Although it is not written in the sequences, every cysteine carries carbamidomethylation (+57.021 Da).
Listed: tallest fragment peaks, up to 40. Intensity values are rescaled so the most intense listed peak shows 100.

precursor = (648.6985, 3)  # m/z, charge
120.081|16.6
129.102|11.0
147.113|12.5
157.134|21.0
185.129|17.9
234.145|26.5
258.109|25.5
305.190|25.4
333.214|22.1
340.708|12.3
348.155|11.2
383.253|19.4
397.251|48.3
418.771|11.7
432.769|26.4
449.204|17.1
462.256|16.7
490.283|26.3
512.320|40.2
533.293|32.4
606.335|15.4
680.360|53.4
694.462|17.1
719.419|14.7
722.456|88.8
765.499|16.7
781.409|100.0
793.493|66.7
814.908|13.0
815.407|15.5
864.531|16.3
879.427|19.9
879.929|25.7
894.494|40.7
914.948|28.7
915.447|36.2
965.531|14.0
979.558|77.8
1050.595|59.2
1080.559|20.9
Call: LRELPLAADALTFAEVSK 0.99
Formula: C88H146N22O27; Explained intensity: 82%; Bond coverage: 14 of 17; From protein: Plakophilin-3 (PKP3, Q9Y446); Position in protein: 577-594; Protein's organism: Homo sapiens; Neutral mass: 1943.074 Da; Order taken from the database: L1-L4
Assigned peaks: y7 at 781.409, b6 at 722.456, b9 at 979.558, b7 at 793.493, b10 at 1050.595, y6 at 680.360, b7 2+ at 397.251, y8 at 894.494, b4 at 512.320, y5 at 533.293, y2 at 234.145, b8 2+ at 432.769, b9 2+ at 490.283, int. AAD at 258.109, b5 2+ at 305.190, y3 at 333.214, int. LA-CO at 157.134, y10 at 1080.559, int. LA at 185.129, a6 at 694.462, int. TFAE at 449.204, a7 at 765.499, y4 at 462.256, F immonium at 120.081, b8 at 864.531, y9 at 965.531, y1 at 147.113, int. FAE at 348.155, y1-H2O at 129.102

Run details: organism=Homo sapiens. Sample conditions: material: stimulated saliva; extract: LysC and trypsin digest; method: nano-LC C18 reversed phase, Q Exactive HF, top12 DDA HCD. The proteins had been digested by trypsin. Fragmentation was done with HCD.